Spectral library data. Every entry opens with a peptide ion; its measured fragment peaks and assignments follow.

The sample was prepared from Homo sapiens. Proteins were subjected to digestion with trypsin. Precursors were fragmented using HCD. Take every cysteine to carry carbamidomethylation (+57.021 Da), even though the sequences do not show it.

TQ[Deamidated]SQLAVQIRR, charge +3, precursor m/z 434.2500
110.073 4
120.082 1
129.104 9
130.088 1
136.077 4
140.072 9
147.114 3
149.025 3
157.135 3
159.079 1
159.093 4
168.067 7
169.135 3
175.121 12 y1
181.062 1
183.102 1
185.094 5
185.167 14
197.130 1
201.126 6
203.104 31 a2
203.141 1
208.955 9
210.952 23
212.949 7
213.088 1 b2-H2O
213.161 4
216.100 9 internal SQ
217.107 1
229.121 1
231.099 17 b2
250.991 3
270.171 5
272.175 1
320.922 3
322.918 7
327.133 1
328.189 3
329.186 2 internal SQL
343.212 1
362.230 1
371.741 10 y6^2
407.898 3
428.287 12 y7^2
428.582 3 parent-NH3^3
442.281 2
448.755 1
483.802 5 y8-NH3^2
492.317 8 y8^2
518.311 1
526.826 3 y9-H2O^2
527.324 3 y9-H2O^2 13C
535.830 100 y9^2
539.336 24
551.299 1
555.342 3 y4-NH3
591.347 7 y10-H2O^2
591.848 7 y10-H2O^2 13C
600.351 15 y10^2
620.346 2
654.355 12
657.372 3
725.448 6 y6-NH3
742.477 1 y6
838.533 5 y7-NH3
896.541 3
914.547 2
Posterior probability: 90%

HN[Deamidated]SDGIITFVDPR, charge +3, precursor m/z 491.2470
110.072 8 immonium H
120.081 13 immonium F
129.103 2
136.076 2
147.114 1
175.120 8 y1
187.145 2 internal IT-CO
197.129 2 internal IT-H2O
201.124 3
215.139 4 internal IT
219.150 2
221.129 9 internal TF-CO
249.124 5 internal TF
252.110 1
253.094 7 b2
254.161 2 y2-H2O
255.146 4 y2-NH3
272.173 100 y2
277.119 2
362.173 1 internal FVD
387.199 2 y3
411.197 2 b8-H2O^2
420.199 2 b8^2
455.154 2 b4
470.731 3
486.268 5 y4
494.167 2 b5-H2O
499.302 1
511.190 3
512.176 13 b5
579.257 2
596.281 2
597.265 12 a6
607.250 4 b6-H2O
624.276 6
625.260 35 b6
633.338 8 y5
710.349 2 a7
734.385 15 y6
738.343 5 b7
821.380 4 b8-H2O
839.401 2
847.472 2 y7
870.435 1
Posterior probability: 99%

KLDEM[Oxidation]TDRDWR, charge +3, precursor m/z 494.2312
121.179 1
129.102 31
144.065 1
158.092 1 y1-NH3
173.128 2
175.119 6 y1
189.087 2 internal TD-CO
197.164 9
201.124 1 internal LD-CO
217.082 2 internal TD
224.174 2 b2-H2O
225.159 3 b2-NH3
229.118 1 internal LD
242.186 2 b2
245.077 1 internal DE
272.135 2 internal DR
316.666 8 y4^2
327.145 1
340.187 1 b3-NH3
344.171 3 y2-NH3
357.213 2 b3
361.197 100 y2
373.219 1
374.179 2 y5^2
416.191 2 y6-NH3^2
428.689 2
452.259 2
461.222 1
461.552 2
466.222 3 y7-CH4SO^2
467.224 18
472.899 15 parent-CH4SO^3
476.223 2 y3
482.554 1
488.557 19 parent-NH3^3
498.220 2 y7^2
502.260 2
520.238 5
521.737 2
528.750 6
530.743 11 y8-CH4SO^2
552.236 5 b9-NH3^2
557.255 1
560.749 12 b9^2
562.742 8 y8^2
571.246 1
573.299 3
579.744 1
588.256 26 y9-CH4SO^2
601.780 1
615.296 2 y4-NH3
620.255 21 y9^2
632.323 1 y4
634.292 3
636.285 1
644.798 39 y10-CH4SO^2
649.788 3
667.792 3 y10-H2O^2
676.797 34 y10^2
681.791 3
700.287 5
730.324 2 y5-NH3
743.332 1
764.287 3
813.373 1
815.314 12
831.374 2 y6-NH3
856.407 1
879.311 10
914.406 1
928.398 16
938.407 1
976.440 1
992.397 11
1002.384 1
Posterior probability: 99%

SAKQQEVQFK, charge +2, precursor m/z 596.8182
110.071 2
120.081 7 immonium F
129.066 1
129.102 100 y1-H2O
129.112 4
130.086 11 y1-NH3
131.081 11 a2
147.112 15 y1
159.076 7 b2
171.076 1
175.118 1
177.491 1
187.072 2
188.326 1
200.138 3 internal AK
222.124 2
228.134 2 internal VQ
240.097 3
240.134 3
257.125 1 internal QQ
257.160 2 internal KQ
276.172 3 y2-H2O
287.171 8 b3
294.180 30 y2
331.196 2
339.165 2 internal QEV-H2O
357.070 2
357.177 2 internal QEV
369.139 7
385.223 1
397.218 7 b4-H2O
398.203 4 b4-NH3
404.230 11 y3-H2O
405.214 10 y3-NH3
415.229 17 b4
422.239 13 y3
440.214 2
444.734 3 y7-H2O^2
467.222 3
468.205 7
485.235 4 internal QQEV
500.259 2
502.273 2
509.273 6 y8-NH3^2
517.783 45 y8^2
521.306 13 y4
524.956 2
526.261 2 b5-NH3
543.280 3
544.788 3 y9-NH3^2
553.303 8 y9^2
570.296 3
587.812 3 parent-H2O^2
588.306 16 parent-NH3^2
650.350 16 y5
655.305 2 b6-NH3
672.331 4 b6
741.382 2
754.385 3
760.383 3
761.385 14 y6-NH3
764.893 2
765.892 2
771.396 4 b7
772.822 2
778.406 29 y6
871.437 3
872.412 3
882.424 2 b8-NH3
888.454 11 y7-H2O
889.441 30 y7-NH3
899.461 7 b8
906.464 44 y7
1034.562 8 y8
1035.583 2
1046.524 2 b9
1212.517 3
Posterior probability: 99%

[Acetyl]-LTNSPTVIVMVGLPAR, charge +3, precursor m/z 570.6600
120.081 12
128.107 6 a1
129.102 3
130.065 4
133.086 5
136.076 3
143.118 3 internal GL-CO
147.113 2
155.118 3
157.134 2
159.092 6
162.091 3
169.097 2 internal PA
171.113 2 internal GL
171.149 3
173.129 3 internal TV-CO
175.119 8 y1
177.112 2
181.097 1
185.128 2
185.165 7 internal VI-CO
186.124 2
199.144 2
201.123 2 internal TV
203.121 10 internal VM-CO
204.134 3
213.160 6 internal VI
215.139 2
229.155 2 a2
231.116 6 internal VM
235.108 2
239.139 5 b2-H2O
244.129 1
246.124 2
257.150 3 b2
270.181 2 internal VGL
272.124 4
273.123 2
274.118 2
280.165 3 internal PTV-H2O
288.137 3 internal MVG
291.134 15
298.176 3 internal PTV
303.202 2
319.129 8
319.660 1
326.182 13 y3-NH3
343.209 19 y3
343.232 2
353.181 3 b3-H2O
356.161 2
369.195 10
371.192 5 b3
378.200 5
411.261 4 internal PTVI
434.743 18
440.215 4 b4-H2O
440.261 2
456.294 14 y4
458.225 16 b4
466.198 3
484.277 11
498.328 1
513.315 100 y5
535.220 3
553.230 2
568.319 2
605.268 3
612.382 51 y6
620.304 3
638.314 18 b6-H2O
656.325 9 b6
691.344 2
697.343 1
709.389 4
712.939 2
715.393 4
719.371 3
720.358 2
727.399 4 a7
737.383 31 b7-H2O
740.368 2
743.423 52 y7
743.860 3
755.393 20 b7
790.401 2
790.898 3
794.385 5
842.492 22 y8
843.438 4
847.439 1
850.471 4 b8-H2O
850.928 3
868.478 20 b8
920.407 2
940.571 4
949.536 2 b9-H2O
955.577 4 y9
967.548 7 b9
972.490 3
Posterior probability: 99%